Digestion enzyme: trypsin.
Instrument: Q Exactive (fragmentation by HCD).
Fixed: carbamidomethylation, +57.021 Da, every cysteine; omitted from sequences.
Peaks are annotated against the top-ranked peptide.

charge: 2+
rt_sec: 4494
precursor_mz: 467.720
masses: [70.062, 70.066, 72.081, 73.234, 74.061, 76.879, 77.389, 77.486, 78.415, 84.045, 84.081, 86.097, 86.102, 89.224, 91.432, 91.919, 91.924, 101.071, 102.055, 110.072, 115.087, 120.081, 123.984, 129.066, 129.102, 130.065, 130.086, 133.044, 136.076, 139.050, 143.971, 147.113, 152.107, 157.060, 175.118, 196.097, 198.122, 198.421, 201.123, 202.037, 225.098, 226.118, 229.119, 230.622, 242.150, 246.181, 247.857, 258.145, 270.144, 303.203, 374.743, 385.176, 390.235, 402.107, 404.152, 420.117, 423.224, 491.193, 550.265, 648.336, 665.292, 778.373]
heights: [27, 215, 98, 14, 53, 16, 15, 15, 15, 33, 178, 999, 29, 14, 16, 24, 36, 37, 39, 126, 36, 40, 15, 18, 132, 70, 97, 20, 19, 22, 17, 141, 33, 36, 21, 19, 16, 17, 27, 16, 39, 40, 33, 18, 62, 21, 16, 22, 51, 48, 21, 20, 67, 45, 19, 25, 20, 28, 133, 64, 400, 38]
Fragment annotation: 147.11: y1 +K | 246.18: y2 +V | 303.20: y3 +G | 390.24: y4 +S | 550.27: y5 +C | 665.29: y6 +D | 778.37: y7 +L | 157.06: b2 +[Formyl]-GA | 270.14: b3 +L | 385.18: b4 +D | 129.10: y1-H2O | 130.09: y1-NH3 | 139.05: b2-H2O | 129.07: a2 | 242.15: a3 | 201.12: int. LD-CO | 229.12: int. LD | 420.12: int. DCSG | 72.08: Imm-V | 84.08: Imm-K-NH3 | 86.10: Imm-L/I | 133.04: Imm-C(cam)
Peptide call: [Formyl]-GALDCSGVK
Assignment confidence: strong
Close rivals: nothing close
Explained intensity: 66%; Cleavages seen: 7 of 8; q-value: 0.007; Measured neutral mass: 933.425 Da; Order not shown by the fragments: G1-A2